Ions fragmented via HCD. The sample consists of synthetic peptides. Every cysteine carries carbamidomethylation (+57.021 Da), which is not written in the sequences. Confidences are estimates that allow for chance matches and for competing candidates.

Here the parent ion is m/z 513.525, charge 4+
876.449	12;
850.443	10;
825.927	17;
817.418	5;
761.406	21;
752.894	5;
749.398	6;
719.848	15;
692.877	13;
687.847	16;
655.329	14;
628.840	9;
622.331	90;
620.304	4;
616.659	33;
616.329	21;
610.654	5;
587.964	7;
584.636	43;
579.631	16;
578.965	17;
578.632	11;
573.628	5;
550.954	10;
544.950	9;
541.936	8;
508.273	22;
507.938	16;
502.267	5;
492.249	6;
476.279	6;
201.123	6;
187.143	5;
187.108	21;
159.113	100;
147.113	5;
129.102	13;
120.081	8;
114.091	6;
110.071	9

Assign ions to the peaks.
y1 +K 147.113 | y6 749.398 | y7 +T 850.443 | y11++ 692.877 | y12++ +H 761.406 | y12+++ 507.938 | y13++ +E 825.927 | y13+++ 550.954 | y14++ +T 876.449 | y14+++ 584.636 | y15+++ +L 622.331 | b2 +SV 187.108 | y1-H2O 129.102 | y12-NH3++ 752.894 | y13-NH3++ 817.418 | a2 159.113 | imm H 110.071 | y12+++ iso1 508.273

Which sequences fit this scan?
SVLTEHQRIHTGERPYK
Estimated confidence: 99%

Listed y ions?
y1, y6, y7, y11, y12, y13, y14 and y15.

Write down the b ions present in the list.
b2.

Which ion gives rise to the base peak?
Peak m/z 159.113 -> a2: the first 2 residues (SV), charge 1+, minus CO.

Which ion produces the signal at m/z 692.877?
Peak at m/z 692.877, assigned y11++: the last 11 residues (QRIHTGERPYK), charge 2+.